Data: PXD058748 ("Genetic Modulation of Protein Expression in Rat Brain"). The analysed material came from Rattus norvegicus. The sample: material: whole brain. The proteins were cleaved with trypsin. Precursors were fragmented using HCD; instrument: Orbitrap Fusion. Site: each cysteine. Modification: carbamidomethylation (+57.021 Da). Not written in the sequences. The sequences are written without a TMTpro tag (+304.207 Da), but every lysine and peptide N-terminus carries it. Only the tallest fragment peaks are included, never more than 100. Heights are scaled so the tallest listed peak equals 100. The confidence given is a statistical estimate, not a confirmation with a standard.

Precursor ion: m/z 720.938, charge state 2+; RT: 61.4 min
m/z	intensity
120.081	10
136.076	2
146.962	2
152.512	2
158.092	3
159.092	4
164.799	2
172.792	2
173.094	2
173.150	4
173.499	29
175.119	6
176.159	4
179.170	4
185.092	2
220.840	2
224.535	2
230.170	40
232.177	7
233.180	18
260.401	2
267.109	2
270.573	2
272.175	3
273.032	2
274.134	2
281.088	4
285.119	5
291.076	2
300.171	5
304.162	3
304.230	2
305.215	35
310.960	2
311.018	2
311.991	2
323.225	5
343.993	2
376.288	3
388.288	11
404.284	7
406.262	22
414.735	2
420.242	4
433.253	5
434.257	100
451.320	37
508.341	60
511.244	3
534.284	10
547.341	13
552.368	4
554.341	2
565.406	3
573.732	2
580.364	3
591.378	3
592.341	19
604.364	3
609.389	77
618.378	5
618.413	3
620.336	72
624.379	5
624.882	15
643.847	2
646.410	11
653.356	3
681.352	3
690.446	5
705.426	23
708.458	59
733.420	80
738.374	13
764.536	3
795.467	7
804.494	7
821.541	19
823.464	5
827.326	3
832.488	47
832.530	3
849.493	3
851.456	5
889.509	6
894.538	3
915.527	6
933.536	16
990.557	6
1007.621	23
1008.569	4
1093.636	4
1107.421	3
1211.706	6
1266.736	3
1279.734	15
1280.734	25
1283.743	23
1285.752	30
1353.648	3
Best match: EWIVTGK
ID confidence: 0.98
PTMs: only the fixed ones
Bonds covered: 6 of 6
Measured neutral mass: 1439.861 Da
Order not fixed by the main ion series: none
Fragment matches:
mz,ion
451.320,y1
508.341,y2
609.389,y3
708.458,y4
821.541,y5
1007.621,y6
434.257,b1
620.336,b2
733.420,b3
832.488,b4
933.536,b5
990.557,b6
591.378,y3-H2O
690.446,y4-H2O
915.527,b5-H2O
406.262,a1
592.341,a2
705.426,a3
804.494,a4
272.175,internal WI-CO
300.171,internal WI
159.092,imm. W
305.215,cleaved tag